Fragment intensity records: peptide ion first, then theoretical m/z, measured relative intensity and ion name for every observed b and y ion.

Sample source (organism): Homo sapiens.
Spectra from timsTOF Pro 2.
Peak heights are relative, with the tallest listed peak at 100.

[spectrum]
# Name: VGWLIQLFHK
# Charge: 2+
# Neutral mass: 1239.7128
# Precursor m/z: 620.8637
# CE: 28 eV
M/Z, I(rel), Ion
284.172, 49.3, y2
343.176, 49.3, b3
431.240, 49.6, y3
456.261, 49.6, b4
672.383, 100.0, y5
697.403, 39.8, b6
785.467, 39.1, y6
898.551, 51.8, y7

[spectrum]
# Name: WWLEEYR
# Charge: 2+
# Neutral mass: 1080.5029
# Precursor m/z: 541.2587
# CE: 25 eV
M/Z, I(rel), Ion
338.182, 24.9, y2
373.166, 76.0, b2
467.225, 25.7, y3
596.267, 27.2, y4
709.352, 100.0, y5
895.431, 39.9, y6
907.398, 35.5, b6

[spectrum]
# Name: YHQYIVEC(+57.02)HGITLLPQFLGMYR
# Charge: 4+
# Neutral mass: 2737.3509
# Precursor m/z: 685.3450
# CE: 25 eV
M/Z, I(rel), Ion
393.702, 64.4, y6 2+
506.258, 100.0, y8 2+
526.244, 53.7, y4
639.328, 47.2, y5
751.348, 68.1, b12 2+
786.397, 22.2, y6
807.890, 77.3, b13 2+
864.432, 75.9, b14 2+
914.455, 31.0, y7
933.446, 41.7, b7
976.988, 4.2, b16 2+
1011.508, 32.4, y8
1050.522, 70.4, b17 2+
1400.642, 42.1, b11

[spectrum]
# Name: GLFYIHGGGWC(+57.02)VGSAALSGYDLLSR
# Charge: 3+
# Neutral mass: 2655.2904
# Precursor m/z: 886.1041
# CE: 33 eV
M/Z, I(rel), Ion
262.151, 65.7, y2
375.235, 62.3, y3
512.277, 100.0, y9 2+
603.346, 55.8, y5
624.785, 42.1, b11 2+
626.830, 59.7, y12 2+
655.341, 53.2, y13 2+
674.319, 72.5, b12 2+
702.830, 59.2, b13 2+
704.875, 65.7, y14 2+
731.388, 60.1, b6
746.346, 66.5, b14 2+
766.409, 64.0, y6
781.864, 60.1, b15 2+
817.383, 76.8, b16 2+
823.431, 91.8, y7
873.925, 32.6, b17 2+
910.463, 81.1, y8
917.441, 60.5, b18 2+
945.951, 55.8, b19 2+
963.462, 42.5, y19 2+
1023.547, 64.0, y9
1027.483, 50.2, b20 2+
1084.997, 50.2, b21 2+
1088.531, 29.6, b10
1094.584, 71.7, y10
1165.621, 28.3, y11
1198.081, 33.9, b23 2+
1241.597, 26.2, b24 2+
1248.562, 44.2, b11
1252.653, 58.8, y12
1309.675, 32.6, y13
1491.684, 36.1, b14
1633.758, 47.6, b16

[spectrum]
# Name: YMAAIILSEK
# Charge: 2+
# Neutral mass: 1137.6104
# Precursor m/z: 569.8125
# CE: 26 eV
M/Z, I(rel), Ion
295.111, 42.3, b2
363.187, 52.5, y3
366.148, 67.9, b3
437.185, 34.0, b4
476.271, 31.8, y4
589.356, 37.0, y5
663.353, 22.2, b6
702.440, 50.3, y6
773.477, 85.8, y7
776.438, 46.9, b7
844.514, 100.0, y8
863.470, 31.2, b8
975.554, 29.9, y9

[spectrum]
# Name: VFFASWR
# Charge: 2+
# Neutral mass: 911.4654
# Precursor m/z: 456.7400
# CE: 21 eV
M/Z, I(rel), Ion
247.144, 15.2, b2
361.198, 4.8, y2
394.213, 6.4, b3
448.230, 19.9, y3
519.267, 27.7, y4
552.282, 5.9, b5
666.336, 100.0, y5
813.404, 35.8, y6

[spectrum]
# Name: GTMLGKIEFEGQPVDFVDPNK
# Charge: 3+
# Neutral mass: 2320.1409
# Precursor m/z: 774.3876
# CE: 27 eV
M/Z, I(rel), Ion
358.208, 41.6, y3
403.201, 30.1, b4
473.235, 62.0, y4
515.764, 100.0, y9 2+
553.781, 72.6, b10 2+
572.304, 39.8, y5
608.304, 66.8, y11 2+
646.321, 59.7, b12 2+
701.401, 34.5, b7
719.372, 50.4, y6
744.382, 66.4, b14 2+
746.359, 40.7, y13 2+
830.444, 24.8, b8
834.399, 69.0, y7
867.423, 54.0, y15 2+
875.429, 65.5, b16 2+
924.964, 85.4, b17 2+
933.468, 56.6, y8
959.981, 58.0, y17 2+
982.477, 63.3, b18 2+
1016.523, 61.5, y18 2+
1030.520, 56.2, y9
1082.043, 74.3, y19 2+
1106.555, 58.8, b10
1215.600, 46.0, y11
1291.635, 15.5, b12